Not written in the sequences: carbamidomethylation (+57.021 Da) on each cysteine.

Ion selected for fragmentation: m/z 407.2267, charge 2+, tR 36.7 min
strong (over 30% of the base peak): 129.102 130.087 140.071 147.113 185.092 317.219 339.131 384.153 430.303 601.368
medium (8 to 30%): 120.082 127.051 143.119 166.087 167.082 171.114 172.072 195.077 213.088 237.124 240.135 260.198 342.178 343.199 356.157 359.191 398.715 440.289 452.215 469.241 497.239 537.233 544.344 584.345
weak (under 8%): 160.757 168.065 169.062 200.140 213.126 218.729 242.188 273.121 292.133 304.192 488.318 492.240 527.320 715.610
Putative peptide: (pyro)-QTGNIGIK
Match probability: 0.99
Modifications: cyclisation to pyroglutamate on the N-terminus
Molecular formula: C35H60N10O12
Calculated mass: 812.4392 Da
Precursor error: -0.5 ppm
Share of listed intensity explained: 73%
Taxon: Aspergillus oryzae
Residues the ladder does not order: Q1-T2
Ions assigned: y1 +K 147.113, y2 +I 260.198, y3 +G 317.219, y4 +I 430.303, y5 +N 544.344, y6 +G 601.368, b2 +(pyro)-QT 213.088, b4 +GN 384.153, b5 +I 497.239, y1-18 129.102, y1-17 130.087, y2-18 242.188, y5-17 527.320, y6-17 584.345, y7-17^2 343.199, b2-18 195.077, b6-17 537.233, a2 185.092, a4 356.157, a5 469.241, precursor-17^2 398.715, internal IG-28 143.119, internal IG 171.114, internal GN 172.072, internal TGN 273.121, internal GNIG 342.178

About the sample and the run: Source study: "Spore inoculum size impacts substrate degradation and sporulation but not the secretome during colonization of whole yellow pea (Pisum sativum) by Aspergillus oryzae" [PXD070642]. Organisms in this study: Lathyrus oleraceus and Aspergillus oryzae RIB40. Conditions of this sample: material: aqueous extract of colonized pea; time: 7 days; medium: whole yellow pea (solid-state fermentation). Proteins were subjected to digestion with trypsin. The instrument in this experiment was Orbitrap Exploris 480.